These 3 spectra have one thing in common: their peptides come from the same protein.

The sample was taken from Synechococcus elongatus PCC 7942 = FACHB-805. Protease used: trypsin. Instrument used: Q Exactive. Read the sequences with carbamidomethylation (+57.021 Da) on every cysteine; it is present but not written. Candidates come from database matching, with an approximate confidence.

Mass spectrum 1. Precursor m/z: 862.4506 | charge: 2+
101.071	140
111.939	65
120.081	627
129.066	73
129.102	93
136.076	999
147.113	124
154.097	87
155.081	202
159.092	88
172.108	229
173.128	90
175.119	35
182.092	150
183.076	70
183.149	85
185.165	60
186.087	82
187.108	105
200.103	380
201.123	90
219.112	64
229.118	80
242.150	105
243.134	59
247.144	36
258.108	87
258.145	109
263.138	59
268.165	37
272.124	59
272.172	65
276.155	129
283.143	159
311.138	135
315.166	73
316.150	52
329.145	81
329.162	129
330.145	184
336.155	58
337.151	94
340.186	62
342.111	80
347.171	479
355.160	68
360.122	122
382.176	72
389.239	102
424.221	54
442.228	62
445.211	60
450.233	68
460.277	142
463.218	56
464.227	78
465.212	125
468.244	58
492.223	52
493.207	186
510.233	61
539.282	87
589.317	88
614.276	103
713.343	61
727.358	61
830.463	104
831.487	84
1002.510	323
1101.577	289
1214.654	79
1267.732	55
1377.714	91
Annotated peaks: {"101.07": "a1", "120.08": "immonium F", "129.10": "y1-H2O", "136.08": "immonium Y", "147.11": "y1", "172.11": "a2", "182.09": "b2-H2O", "183.08": "b2-NH3", "200.10": "b2", "201.12": "internal DI-CO", "219.11": "internal AF", "229.12": "internal DI", "242.15": "internal IQ", "243.13": "internal IE", "258.11": "internal QE", "258.15": "y2-H2O", "272.12": "internal VGD", "276.16": "y2", "283.14": "internal FY-CO", "311.14": "internal FY", "329.15": "internal QEA", "329.16": "b3-H2O", "330.15": "b3-NH3", "347.17": "b3", "382.18": "internal AFY", "389.24": "y3", "424.22": "internal FYL", "442.23": "internal IQEA", "460.28": "y4", "492.22": "b4-H2O", "493.21": "b4-NH3", "510.23": "b4", "589.32": "y5", "830.46": "y7", "1002.51": "y9", "1101.58": "y10", "1214.65": "y11", "1377.71": "y12"}
Candidate: QAFYLVGDIQEAIEK
Confidence: 99%

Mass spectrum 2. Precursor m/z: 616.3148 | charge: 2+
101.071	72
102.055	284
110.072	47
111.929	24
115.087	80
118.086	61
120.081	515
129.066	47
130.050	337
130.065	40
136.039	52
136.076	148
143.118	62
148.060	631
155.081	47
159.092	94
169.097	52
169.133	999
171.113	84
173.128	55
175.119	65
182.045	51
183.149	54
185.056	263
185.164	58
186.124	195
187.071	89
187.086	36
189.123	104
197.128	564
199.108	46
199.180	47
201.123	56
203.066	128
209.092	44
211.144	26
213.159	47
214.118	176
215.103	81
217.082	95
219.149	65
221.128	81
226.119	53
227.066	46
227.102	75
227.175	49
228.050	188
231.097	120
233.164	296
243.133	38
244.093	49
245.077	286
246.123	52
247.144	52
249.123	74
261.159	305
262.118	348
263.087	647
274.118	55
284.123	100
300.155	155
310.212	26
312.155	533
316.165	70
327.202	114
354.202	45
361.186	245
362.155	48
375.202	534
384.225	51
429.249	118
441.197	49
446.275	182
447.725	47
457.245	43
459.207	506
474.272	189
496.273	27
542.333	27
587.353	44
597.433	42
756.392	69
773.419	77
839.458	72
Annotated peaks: {"102.06": "immonium E", "120.08": "immonium F", "130.05": "y1-H2O", "148.06": "y1", "233.16": "a2", "245.08": "y2-H2O", "261.16": "b2", "263.09": "y2", "284.12": "internal GEP", "300.16": "internal LGE", "312.16": "internal PVD", "327.20": "internal NVL", "361.19": "internal FNV", "362.16": "y3", "375.20": "b3", "384.23": "internal NVLG", "441.20": "y4-H2O", "446.28": "a4", "457.25": "b4-NH3", "459.21": "y4", "474.27": "b4", "587.35": "b5", "756.39": "b7-NH3", "773.42": "b7"}
Candidate: IFNVLGEPVDE
Confidence: 99%

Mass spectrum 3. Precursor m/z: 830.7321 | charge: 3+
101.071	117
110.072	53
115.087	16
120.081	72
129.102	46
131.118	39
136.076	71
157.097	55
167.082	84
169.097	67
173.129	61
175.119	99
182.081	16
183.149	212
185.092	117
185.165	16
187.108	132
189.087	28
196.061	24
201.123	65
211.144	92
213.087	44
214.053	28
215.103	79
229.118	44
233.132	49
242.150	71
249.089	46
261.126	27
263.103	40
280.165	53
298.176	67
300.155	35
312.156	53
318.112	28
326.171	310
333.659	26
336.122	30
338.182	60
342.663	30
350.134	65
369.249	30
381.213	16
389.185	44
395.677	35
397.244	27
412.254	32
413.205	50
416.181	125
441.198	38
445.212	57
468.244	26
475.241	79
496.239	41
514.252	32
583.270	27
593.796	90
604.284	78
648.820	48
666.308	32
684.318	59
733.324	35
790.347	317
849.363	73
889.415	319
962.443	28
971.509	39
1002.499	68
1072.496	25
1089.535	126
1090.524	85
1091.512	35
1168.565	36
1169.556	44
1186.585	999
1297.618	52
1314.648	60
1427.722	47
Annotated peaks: {"101.07": "immonium Q", "110.07": "immonium H", "129.10": "internal VG-CO", "136.08": "immonium Y", "157.10": "internal VG", "167.08": "internal PS-H2O", "173.13": "internal SI-CO", "175.12": "y1", "183.15": "internal PL-CO", "185.09": "internal PS", "187.11": "a2", "189.09": "internal ST", "201.12": "internal SI", "211.14": "internal PL", "213.09": "internal DP", "215.10": "b2", "229.12": "internal LD", "233.13": "internal M(ox)L-CO", "242.15": "internal LQ", "249.09": "internal TM(ox)", "261.13": "internal M(ox)L", "280.17": "internal PSI-H2O", "298.18": "internal PSI", "312.16": "b3", "318.11": "internal STM(ox)-H2O", "326.17": "internal DPL", "336.12": "internal STM(ox)", "338.18": "y2", "389.19": "internal M(ox)LQ", "395.68": "y6^2+", "397.24": "internal PSIV", "413.21": "internal PLDS", "441.20": "internal DPLD", "445.21": "y7^2+", "475.24": "y3", "514.25": "internal PLDST", "593.80": "y10^2+", "604.28": "y4", "648.82": "y11-H2O^2+", "733.32": "y5", "790.35": "y6", "889.42": "y7", "1002.50": "y8", "1072.50": "y9-NH3", "1089.54": "y9", "1168.57": "y10-H2O", "1169.56": "y10-NH3", "1186.59": "y10", "1297.62": "y11-NH3", "1314.65": "y11", "1427.72": "y12"}
Candidate: VDPLDSTSTM(ox)LQPSIVGEEHYR
Confidence: 99%

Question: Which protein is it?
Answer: ATP synthase subunit beta (atpD, Q31KS4).

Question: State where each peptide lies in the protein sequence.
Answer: IFNVLGEPVDE (100-110), VDPLDSTSTMLQPSIVGEEHYR (355-376), QAFYLVGDIQEAIEK (462-476).

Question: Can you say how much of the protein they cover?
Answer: 10%, that is 48 of 484 residues.